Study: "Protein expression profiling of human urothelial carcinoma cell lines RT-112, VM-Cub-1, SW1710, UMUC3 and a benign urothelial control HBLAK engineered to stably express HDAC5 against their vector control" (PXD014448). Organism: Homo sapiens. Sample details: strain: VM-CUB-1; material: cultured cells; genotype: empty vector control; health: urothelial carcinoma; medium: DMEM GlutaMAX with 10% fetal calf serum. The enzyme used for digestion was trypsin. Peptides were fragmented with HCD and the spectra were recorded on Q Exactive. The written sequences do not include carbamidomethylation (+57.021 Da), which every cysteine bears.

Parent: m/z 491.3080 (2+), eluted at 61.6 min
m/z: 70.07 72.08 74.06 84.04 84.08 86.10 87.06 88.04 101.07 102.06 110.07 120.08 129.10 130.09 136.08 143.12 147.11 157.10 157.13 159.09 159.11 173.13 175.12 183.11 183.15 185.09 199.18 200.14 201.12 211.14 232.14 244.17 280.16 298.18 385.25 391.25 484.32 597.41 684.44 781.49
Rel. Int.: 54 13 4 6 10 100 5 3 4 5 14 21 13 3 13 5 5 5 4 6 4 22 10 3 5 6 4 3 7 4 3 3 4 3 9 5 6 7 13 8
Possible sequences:
#1 SLPSLVPLR, secure, 99%
Modifications: none | Elemental formula: C45H80N12O12 | Monoisotopic mass: 980.6019 Da | Share of listed intensity explained: 67% | Cleavages seen: 6 of 8 | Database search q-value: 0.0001 | Protein match: Transformation/transcription domain-associated protein (TRRAP, Q9Y4A5) | Position in protein: 1358-1366 | Organism: Homo sapiens
Explained peaks:
| m/z | ion |
|---|---|
| 175.12 | y1 |
| 385.25 | y3 |
| 484.32 | y4 |
| 597.41 | y5 |
| 684.44 | y6 |
| 781.49 | y7 |
| 391.25 | y7^2 |
| 201.12 | b2 |
| 298.18 | b3 |
| 183.11 | b2-18 |
| 280.16 | b3-18 |
| 173.13 | a2 |
| 157.10 | int(PS-28) |
| 183.15 | int(LP-28) |
| 185.09 | int(PS) |
| 211.14 | int(LP) |
| 70.07 | imm(P) |
| 72.08 | imm(V) |
| 86.10 | imm(L/I) |